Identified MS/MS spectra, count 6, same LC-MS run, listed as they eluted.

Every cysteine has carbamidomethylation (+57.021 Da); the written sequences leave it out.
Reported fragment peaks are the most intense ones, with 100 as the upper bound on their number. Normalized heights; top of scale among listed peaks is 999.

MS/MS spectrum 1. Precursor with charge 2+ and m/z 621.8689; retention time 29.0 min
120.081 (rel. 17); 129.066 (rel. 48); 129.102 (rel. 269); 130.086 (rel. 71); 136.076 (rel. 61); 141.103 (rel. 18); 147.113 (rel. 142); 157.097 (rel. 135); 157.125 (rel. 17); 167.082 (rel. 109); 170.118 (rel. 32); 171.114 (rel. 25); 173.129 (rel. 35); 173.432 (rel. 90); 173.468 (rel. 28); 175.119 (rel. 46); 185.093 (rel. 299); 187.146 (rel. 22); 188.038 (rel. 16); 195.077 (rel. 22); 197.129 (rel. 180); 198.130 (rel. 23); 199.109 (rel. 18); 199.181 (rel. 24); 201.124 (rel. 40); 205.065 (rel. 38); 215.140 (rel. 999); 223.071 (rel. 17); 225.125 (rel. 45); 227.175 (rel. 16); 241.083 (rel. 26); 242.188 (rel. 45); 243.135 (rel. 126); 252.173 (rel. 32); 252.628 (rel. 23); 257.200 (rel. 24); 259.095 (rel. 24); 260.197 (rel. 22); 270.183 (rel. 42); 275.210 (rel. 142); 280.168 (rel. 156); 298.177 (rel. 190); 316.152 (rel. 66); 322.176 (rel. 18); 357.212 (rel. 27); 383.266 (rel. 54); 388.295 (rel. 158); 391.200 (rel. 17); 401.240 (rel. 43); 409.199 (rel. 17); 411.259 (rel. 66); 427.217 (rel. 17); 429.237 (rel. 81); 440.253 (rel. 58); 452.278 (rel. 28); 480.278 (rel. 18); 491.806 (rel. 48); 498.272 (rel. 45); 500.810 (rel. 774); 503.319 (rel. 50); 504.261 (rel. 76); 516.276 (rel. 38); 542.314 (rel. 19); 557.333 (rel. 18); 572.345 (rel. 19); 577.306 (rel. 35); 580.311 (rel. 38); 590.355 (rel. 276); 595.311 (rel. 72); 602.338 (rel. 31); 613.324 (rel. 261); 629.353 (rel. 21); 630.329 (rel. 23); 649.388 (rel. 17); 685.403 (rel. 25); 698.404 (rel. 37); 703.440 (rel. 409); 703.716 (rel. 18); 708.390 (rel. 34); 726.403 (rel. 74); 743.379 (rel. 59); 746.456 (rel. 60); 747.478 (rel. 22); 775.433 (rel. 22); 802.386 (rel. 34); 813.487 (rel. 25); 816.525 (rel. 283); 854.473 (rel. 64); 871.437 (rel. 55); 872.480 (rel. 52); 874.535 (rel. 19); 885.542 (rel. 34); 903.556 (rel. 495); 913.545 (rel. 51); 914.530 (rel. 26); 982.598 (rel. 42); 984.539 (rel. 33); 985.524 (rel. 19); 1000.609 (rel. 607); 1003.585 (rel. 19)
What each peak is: 147.113 -> y1 +K | 275.210 -> y2 +K | 388.295 -> y3 +I | 503.319 -> y4 +D | 590.355 -> y5 +S | 703.440 -> y6 +L | 816.525 -> y7 +I | 903.556 -> y8 +S | 452.278 -> y8^2+ | 1000.609 -> y9 +P | 500.810 -> y9^2+ | 243.135 -> b2 +EI | 427.217 -> b4 +PS | 129.102 -> y1-H2O | 130.086 -> y1-NH3 | 257.200 -> y2-H2O | 572.345 -> y5-H2O | 885.542 -> y8-H2O | 982.598 -> y9-H2O | 491.806 -> y9-H2O^2+ | 225.125 -> b2-H2O | 322.176 -> b3-H2O | 215.140 -> a2 | 157.097 -> int. PS-CO | 167.082 -> int. PS-H2O | 173.129 -> int. SI-CO | 185.093 -> int. PS | 199.181 -> int. IL-CO | 201.124 -> int. SI | 227.175 -> int. IL | 242.188 -> int. IK | 280.168 -> int. IPS-H2O | 298.177 -> int. IPS | 316.152 -> int. LSD | 357.212 -> int. DIK | 401.240 -> int. SILS | 429.237 -> int. ILSD | 613.324 -> int. PSILSD
Leading candidate: EIPSILSDIKK, very high, 99%
Theoretical neutral mass: 1241.7231 Da
Precursor mass error: +0.1 ppm
Share of listed intensity explained: 74%
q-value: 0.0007
Source protein: Alcohol dehydrogenase, iron-dependent (adh, D5REA9)
Organism: Fusobacterium nucleatum

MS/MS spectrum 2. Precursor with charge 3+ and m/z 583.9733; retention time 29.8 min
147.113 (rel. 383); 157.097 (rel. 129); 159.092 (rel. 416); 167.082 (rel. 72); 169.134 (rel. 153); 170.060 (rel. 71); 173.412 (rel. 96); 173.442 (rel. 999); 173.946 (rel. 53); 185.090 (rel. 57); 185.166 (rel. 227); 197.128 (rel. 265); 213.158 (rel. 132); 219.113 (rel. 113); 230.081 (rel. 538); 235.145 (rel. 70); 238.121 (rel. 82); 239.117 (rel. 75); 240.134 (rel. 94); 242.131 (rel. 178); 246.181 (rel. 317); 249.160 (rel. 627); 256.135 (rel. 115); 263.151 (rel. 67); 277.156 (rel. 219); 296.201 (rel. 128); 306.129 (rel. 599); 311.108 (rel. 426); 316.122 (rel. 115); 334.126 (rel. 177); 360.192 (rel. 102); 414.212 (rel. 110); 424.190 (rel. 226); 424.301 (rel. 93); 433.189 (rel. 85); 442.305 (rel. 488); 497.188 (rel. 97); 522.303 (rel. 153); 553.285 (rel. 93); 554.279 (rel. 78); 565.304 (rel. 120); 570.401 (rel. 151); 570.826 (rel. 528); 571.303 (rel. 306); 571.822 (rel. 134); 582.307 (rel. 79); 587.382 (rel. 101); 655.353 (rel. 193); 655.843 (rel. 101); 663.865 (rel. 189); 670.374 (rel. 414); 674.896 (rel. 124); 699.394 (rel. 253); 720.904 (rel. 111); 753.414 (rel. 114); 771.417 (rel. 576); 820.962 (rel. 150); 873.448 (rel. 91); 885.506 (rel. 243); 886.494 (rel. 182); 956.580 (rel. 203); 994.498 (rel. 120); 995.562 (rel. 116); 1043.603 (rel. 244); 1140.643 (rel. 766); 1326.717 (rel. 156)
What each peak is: 147.113 -> y1 +K | 246.181 -> y2 +V | 442.305 -> y4 +PV | 570.401 -> y5 +K | 885.506 -> y7 +WE | 1043.603 -> y9 +SA | 522.303 -> y9^2+ | 1140.643 -> y10 +P | 570.826 -> y10^2+ | 1326.717 -> y11 +W | 663.865 -> y11^2+ | 277.156 -> b2 +IY | 424.190 -> b3 +M[+15.9949] | 655.353 -> y11-NH3^2+ | 360.192 -> b3-CH4SO | 249.160 -> a2 | 497.188 -> int. YM[+15.9949]W | 159.092 -> immonium W
Leading candidate: IYM[+15.9949]WPSAWEKPVVK, very high, 99%
Theoretical neutral mass: 1748.8960 Da
Precursor mass error: +1.2 ppm
Share of listed intensity explained: 38%
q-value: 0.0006
Source protein: Glutathione hydrolase proenzyme (ggt, D5REB7)
Organism: Fusobacterium nucleatum

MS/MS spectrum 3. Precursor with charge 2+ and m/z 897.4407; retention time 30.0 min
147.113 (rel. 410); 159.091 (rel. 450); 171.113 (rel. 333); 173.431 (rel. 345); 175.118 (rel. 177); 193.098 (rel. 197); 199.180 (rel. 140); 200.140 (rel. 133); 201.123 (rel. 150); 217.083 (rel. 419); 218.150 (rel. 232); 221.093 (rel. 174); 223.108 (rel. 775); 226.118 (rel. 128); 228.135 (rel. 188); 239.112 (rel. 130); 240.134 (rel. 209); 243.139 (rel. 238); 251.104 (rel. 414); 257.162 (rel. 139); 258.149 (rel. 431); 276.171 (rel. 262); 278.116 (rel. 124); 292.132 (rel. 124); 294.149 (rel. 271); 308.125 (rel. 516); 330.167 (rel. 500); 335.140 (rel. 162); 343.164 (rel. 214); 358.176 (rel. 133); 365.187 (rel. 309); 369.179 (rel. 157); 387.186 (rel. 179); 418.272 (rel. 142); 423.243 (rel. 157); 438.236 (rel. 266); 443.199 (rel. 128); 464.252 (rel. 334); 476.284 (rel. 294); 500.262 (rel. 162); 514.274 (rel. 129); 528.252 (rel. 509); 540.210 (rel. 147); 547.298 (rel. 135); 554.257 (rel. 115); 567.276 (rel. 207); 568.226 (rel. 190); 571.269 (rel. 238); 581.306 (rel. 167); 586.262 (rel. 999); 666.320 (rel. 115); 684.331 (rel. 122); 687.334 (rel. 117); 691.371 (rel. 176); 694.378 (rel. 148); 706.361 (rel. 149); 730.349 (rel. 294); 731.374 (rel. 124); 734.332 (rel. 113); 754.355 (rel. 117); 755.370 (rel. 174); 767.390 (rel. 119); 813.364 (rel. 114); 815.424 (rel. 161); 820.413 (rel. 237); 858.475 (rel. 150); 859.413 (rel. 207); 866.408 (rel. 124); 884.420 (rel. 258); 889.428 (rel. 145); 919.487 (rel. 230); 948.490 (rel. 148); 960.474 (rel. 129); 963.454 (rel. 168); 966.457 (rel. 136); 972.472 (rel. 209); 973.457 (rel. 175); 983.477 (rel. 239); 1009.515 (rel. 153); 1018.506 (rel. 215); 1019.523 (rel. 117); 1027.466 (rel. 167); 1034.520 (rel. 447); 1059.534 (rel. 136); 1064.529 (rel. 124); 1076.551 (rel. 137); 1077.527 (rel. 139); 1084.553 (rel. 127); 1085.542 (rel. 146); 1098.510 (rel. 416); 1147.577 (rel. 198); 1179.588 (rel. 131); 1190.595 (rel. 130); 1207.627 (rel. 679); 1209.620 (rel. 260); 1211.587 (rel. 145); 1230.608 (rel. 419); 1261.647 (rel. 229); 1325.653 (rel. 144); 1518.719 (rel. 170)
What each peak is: 147.113 -> y1 +K | 438.236 -> y3 +YQ | 567.276 -> y4 +E | 730.349 -> y5 +Y | 972.472 -> y7 +LE | 1085.542 -> y8 +I | 1518.719 -> y12 | 276.171 -> b2 +FK | 423.243 -> b3 +F | 1064.529 -> b9 | 257.162 -> y2-H2O | 258.149 -> y2-NH3
Leading candidate: FKFGNDILEYEYQK, high, 90%
Theoretical neutral mass: 1792.8672 Da
Precursor mass error: -0.2 ppm
Share of listed intensity explained: 13%
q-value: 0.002
Source protein: Putative phage tail component domain protein (HMPREF0397_1336, D5RDQ1)
Organism: Fusobacterium nucleatum

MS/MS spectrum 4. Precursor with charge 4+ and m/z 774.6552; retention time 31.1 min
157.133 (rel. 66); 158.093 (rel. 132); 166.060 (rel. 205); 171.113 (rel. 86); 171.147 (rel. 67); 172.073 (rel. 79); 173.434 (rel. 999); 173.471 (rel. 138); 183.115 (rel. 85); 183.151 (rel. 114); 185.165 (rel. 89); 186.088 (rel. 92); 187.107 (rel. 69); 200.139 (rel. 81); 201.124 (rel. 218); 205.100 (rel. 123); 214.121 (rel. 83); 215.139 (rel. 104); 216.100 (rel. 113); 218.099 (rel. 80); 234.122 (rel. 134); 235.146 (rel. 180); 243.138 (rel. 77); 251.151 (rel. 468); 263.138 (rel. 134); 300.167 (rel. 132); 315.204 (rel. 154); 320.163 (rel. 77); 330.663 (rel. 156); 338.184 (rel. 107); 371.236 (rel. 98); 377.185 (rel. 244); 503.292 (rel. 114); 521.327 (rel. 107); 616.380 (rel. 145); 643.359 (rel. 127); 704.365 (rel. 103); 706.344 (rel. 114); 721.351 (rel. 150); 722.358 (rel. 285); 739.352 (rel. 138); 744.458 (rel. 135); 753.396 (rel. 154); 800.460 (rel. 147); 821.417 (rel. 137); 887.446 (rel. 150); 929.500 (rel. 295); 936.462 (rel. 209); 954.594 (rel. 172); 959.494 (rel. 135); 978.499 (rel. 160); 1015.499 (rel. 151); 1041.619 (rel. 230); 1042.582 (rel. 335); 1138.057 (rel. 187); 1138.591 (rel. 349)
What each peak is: 503.292 -> y4 | 744.458 -> y6 +KL | 954.594 -> y8 +PI | 1041.619 -> y9 +S | 521.327 -> y9^2+ | 959.494 -> y16^2+ | 251.151 -> b2 +LH | 338.184 -> b3 +S | 722.358 -> b7 | 821.417 -> b8 +V | 936.462 -> b9 +D | 371.236 -> y3-H2O | 243.138 -> y4-H2O^2+
Leading candidate: LHSVNNGVDLEEFDKDIESPIKLNLEK, high, 90%
Theoretical neutral mass: 3094.5823 Da
Precursor mass error: +3.0 ppm
Share of listed intensity explained: 25%
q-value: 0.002
Source protein: Glycosyltransferase, group 1 family protein (HMPREF0397_1952, D5RFG7)
Organism: Fusobacterium nucleatum

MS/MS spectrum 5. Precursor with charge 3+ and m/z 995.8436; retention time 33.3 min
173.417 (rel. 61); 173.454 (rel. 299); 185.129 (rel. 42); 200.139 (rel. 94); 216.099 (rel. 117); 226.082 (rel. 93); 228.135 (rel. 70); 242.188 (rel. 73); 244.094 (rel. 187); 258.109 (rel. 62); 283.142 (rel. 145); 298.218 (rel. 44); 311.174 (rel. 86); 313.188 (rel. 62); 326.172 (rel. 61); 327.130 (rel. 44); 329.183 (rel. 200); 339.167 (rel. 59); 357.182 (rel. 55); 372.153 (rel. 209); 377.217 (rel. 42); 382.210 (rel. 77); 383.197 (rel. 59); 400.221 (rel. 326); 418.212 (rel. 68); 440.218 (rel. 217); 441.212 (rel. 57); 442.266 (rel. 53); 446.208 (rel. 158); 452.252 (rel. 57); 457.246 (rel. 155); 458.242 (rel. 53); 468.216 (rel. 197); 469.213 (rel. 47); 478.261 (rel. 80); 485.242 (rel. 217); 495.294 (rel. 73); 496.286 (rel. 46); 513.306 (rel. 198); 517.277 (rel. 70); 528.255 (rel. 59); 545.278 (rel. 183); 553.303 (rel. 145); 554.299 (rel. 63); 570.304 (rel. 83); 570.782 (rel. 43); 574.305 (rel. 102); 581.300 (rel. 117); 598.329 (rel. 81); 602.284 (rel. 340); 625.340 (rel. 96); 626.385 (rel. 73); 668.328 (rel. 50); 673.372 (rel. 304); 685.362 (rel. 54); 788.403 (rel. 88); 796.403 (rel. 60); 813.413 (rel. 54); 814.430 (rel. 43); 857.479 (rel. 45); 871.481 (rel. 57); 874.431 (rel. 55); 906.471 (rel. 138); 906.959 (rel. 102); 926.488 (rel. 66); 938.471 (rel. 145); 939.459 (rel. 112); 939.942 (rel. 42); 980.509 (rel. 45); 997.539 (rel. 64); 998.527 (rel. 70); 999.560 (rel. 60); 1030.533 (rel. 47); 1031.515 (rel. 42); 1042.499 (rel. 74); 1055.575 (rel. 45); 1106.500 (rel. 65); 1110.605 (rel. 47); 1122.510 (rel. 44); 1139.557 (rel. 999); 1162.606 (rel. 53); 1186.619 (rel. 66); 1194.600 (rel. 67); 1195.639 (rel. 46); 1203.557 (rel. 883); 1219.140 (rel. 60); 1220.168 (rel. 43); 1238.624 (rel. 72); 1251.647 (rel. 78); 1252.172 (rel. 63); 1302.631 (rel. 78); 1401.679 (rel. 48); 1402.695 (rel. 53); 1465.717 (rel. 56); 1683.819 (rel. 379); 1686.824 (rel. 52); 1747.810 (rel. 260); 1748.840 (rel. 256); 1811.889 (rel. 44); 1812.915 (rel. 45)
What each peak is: 377.217 -> y3 +TTR | 478.261 -> y4 +T | 625.340 -> y5 +F | 788.403 -> y6 +Y | 468.216 -> y7^2+ +M[+15.9949] | 1106.500 -> y9 +GN | 1203.557 -> y10 +P | 602.284 -> y10^2+ | 1302.631 -> y11 +V | 1465.717 -> y12 +Y | 1747.810 -> y15 +PGQ | 874.431 -> y15^2+ | 938.471 -> y16^2+ +K | 1030.533 -> y18^2+ +AI | 1194.600 -> y21^2+ +SQI | 258.109 -> b3 +GAE | 372.153 -> b4 +N | 485.242 -> b5 +I | 598.329 -> b6 +L | 685.362 -> b7 +S | 813.413 -> b8 +Q | 926.488 -> b9 +I | 997.539 -> b10 +A | 1110.605 -> b11 +I | 1042.499 -> y9-CH4SO | 1139.557 -> y10-CH4SO | 1238.624 -> y11-CH4SO | 1683.819 -> y15-CH4SO | 998.527 -> y18-CH4SO^2+ | 581.300 -> b6-NH3 | 668.328 -> b7-NH3 | 796.403 -> b8-NH3 | 980.509 -> b10-NH3 | 457.246 -> a5 | 283.142 -> int. PGQ | 311.174 -> int. LSQ-H2O | 313.188 -> int. QIA | 329.183 -> int. LSQ | 339.167 -> int. ENI-H2O | 357.182 -> int. ENI | 400.221 -> int. SQIA | 442.266 -> int. ILSQ | 446.208 -> int. PGQY | 545.278 -> int. PGQYV
Leading candidate: GAENILSQIAIKPGQYVPGNM[+15.9949]YFTTTR, very high, 99%
Theoretical neutral mass: 2984.5066 Da
Precursor mass error: +0.8 ppm
Share of listed intensity explained: 59%
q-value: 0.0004
Source protein: Tyrosine phenol-lyase (tpl, Q8RHM6)
Organism: Fusobacterium nucleatum

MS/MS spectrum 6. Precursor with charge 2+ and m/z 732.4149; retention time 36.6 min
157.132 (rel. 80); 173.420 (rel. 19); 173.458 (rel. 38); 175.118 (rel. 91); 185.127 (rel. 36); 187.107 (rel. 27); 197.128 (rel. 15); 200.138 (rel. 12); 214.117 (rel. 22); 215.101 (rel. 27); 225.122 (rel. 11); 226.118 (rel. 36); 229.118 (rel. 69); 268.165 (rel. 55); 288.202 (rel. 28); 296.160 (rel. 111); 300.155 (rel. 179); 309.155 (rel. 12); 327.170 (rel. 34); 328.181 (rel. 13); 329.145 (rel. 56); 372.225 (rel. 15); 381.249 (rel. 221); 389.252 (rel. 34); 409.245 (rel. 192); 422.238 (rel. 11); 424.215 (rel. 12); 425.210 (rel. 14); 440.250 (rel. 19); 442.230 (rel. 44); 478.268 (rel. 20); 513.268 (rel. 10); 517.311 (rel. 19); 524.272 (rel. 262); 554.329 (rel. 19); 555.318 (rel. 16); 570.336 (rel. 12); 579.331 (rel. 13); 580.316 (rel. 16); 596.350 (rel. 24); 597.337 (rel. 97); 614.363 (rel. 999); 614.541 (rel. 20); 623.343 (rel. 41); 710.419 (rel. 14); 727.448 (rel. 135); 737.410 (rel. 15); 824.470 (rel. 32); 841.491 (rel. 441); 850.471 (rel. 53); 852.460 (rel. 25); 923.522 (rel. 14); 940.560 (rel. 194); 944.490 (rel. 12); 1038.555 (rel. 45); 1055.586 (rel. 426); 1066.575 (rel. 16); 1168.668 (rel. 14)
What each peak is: 175.118 -> y1 +R | 288.202 -> y2 +L | 389.252 -> y3 +T | 517.311 -> y4 +Q | 614.363 -> y5 +P | 727.448 -> y6 +I | 841.491 -> y7 +N | 940.560 -> y8 +V | 1055.586 -> y9 +D | 1168.668 -> y10 +I | 225.122 -> b2 +[-17.0265]-QL | 296.160 -> b3 +A | 409.245 -> b4 +I | 524.272 -> b5 +D | 623.343 -> b6 +V | 850.471 -> b8 +NI | 372.225 -> y3-NH3 | 596.350 -> y5-H2O | 597.337 -> y5-NH3 | 710.419 -> y6-NH3 | 824.470 -> y7-NH3 | 1038.555 -> y9-NH3 | 197.128 -> a2 | 268.165 -> a3 | 381.249 -> a4 | 157.132 -> int. LA-CO | 185.127 -> int. LA | 187.107 -> int. DV-CO | 214.117 -> int. VN | 215.101 -> int. DV | 226.118 -> int. PQ | 229.118 -> int. ID | 300.155 -> int. AID | 309.155 -> int. PQT-H2O | 327.170 -> int. PQT | 329.145 -> int. DVN | 440.250 -> int. IPQT | 442.230 -> int. IDVN
Leading candidate: [-17.0265]-QLAIDVNIPQTLR, very high, 99%
Theoretical neutral mass: 1462.8144 Da
Precursor mass error: +0.6 ppm
Share of listed intensity explained: 93%
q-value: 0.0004
Source protein: Lactaldehyde reductase domain protein (dhaT, D5RDY5)
Organism: Fusobacterium nucleatum

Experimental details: The sample was taken from Fusobacterium nucleatum subsp. nucleatum ATCC 23726. Recorded for this sample: strain: ATCC 23726. Digestion protease: trypsin. Acquisition details: instrument Orbitrap Fusion, fragmentation HCD.